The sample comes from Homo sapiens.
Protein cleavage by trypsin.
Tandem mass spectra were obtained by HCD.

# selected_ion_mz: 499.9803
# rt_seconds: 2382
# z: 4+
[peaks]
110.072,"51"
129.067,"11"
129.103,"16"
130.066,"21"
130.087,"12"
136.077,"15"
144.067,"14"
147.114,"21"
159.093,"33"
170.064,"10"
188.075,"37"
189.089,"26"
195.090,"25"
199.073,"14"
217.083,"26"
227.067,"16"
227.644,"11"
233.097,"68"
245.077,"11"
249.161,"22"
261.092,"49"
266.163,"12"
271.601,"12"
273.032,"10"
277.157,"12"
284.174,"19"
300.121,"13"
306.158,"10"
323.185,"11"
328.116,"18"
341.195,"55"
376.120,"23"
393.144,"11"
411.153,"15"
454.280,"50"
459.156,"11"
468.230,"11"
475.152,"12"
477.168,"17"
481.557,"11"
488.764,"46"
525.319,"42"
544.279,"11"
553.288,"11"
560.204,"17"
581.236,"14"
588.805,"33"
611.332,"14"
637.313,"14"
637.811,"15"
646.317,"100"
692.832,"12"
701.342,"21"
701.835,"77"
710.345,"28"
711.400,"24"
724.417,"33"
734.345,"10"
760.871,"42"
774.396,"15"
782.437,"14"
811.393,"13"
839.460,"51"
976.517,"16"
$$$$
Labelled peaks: 646.317: y12++, 701.835: y13-NH3++, 233.097: a2, 341.195: y3, 110.072: immonium H, 839.460: y8, 454.280: y4, 261.092: b2, 488.764: y9++, 525.319: y5, 760.871: y14++, 588.805: y11++, 159.093: immonium W, 710.345: y13++, 189.089: DT-CO internal, 217.083: DT internal, 195.090: HG internal, 711.400: y6, 376.120: b3, 147.114: y1, 701.342: y13-H2O++, 284.174: y2, 477.168: b4, 560.204: b5-H2O, 976.517: y9, 227.067: ED-H2O internal, 129.103: y1-H2O, 637.811: y12-H2O++ isotope, 199.073: DT-H2O internal, 782.437: y7, 637.313: y12-H2O++, 811.393: y15++, 130.087: y1-NH3, 266.163: y2-H2O, 323.185: y3-H2O, 227.644: y4++, 245.077: ED internal, 544.279: y10-H2O++, 129.067: GA internal, 459.156: b4-H2O, 553.288: y10++
Best hit: MEDTTQDAEHGAWALGHK (very high, 99%)
Modifications: none
Formula: C84H125N25O30S
Intensity explained: 77%
Backbone bonds with an ion: 16 of 17
From protein: Cyclic AMP-responsive element-binding protein 3-like protein 1 (CREB3L1, Q96BA8)
Position in protein: 105-122
Precursor neutral mass: 1995.892 Da
Order taken from the database: M1-E2